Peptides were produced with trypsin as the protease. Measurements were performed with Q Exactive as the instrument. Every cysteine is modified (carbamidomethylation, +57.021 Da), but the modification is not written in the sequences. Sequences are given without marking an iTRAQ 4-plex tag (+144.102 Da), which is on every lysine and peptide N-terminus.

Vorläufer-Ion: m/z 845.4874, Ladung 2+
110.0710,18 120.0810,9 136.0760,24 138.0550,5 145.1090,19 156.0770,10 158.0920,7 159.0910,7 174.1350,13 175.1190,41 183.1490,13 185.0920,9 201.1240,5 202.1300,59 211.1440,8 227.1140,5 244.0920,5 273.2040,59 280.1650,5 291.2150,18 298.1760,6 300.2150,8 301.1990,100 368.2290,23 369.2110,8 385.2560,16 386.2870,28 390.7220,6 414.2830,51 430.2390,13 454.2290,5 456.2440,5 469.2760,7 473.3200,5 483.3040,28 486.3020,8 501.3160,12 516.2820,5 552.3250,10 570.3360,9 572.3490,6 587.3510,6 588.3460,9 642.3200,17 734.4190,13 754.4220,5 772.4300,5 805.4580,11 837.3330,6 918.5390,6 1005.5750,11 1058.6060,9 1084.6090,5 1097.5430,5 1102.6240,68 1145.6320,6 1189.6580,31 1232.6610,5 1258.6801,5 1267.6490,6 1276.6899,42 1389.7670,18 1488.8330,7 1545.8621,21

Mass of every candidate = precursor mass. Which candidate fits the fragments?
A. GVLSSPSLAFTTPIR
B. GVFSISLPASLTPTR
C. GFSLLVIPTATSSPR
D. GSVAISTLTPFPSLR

A, i.e. GVLSSPSLAFTTPIR.

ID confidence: 99%
Fragment assignments:
immonium F: 120.0810
intact tag: 145.1090
y1-NH3: 158.0920
a1: 174.1350
y1: 175.1190
int(PI-CO): 183.1490
int(SP): 185.0920
int(LS): 201.1240
b1: 202.1300
int(PI): 211.1440
a2: 273.2040
int(PSL-H2O): 280.1650
int(PSL): 298.1760
b2: 301.1990
y3-NH3: 368.2290
int(PSLA): 369.2110
y3: 385.2560
a3: 386.2870
b3: 414.2830
y4-NH3: 469.2760
a4: 473.3200
b4-H2O: 483.3040
y4: 486.3020
b4: 501.3160
int(PSLAF): 516.2820
b5-H2O: 570.3360
y5: 587.3510
b5: 588.3460
y6: 734.4190
b7-H2O: 754.4220
b7: 772.4300
y7: 805.4580
y8: 918.5390
y9: 1005.5750
y10-H2O: 1084.6090
y10: 1102.6240
y11: 1189.6580
y12-H2O: 1258.6801
y12: 1276.6899
y13: 1389.7670
y14: 1488.8330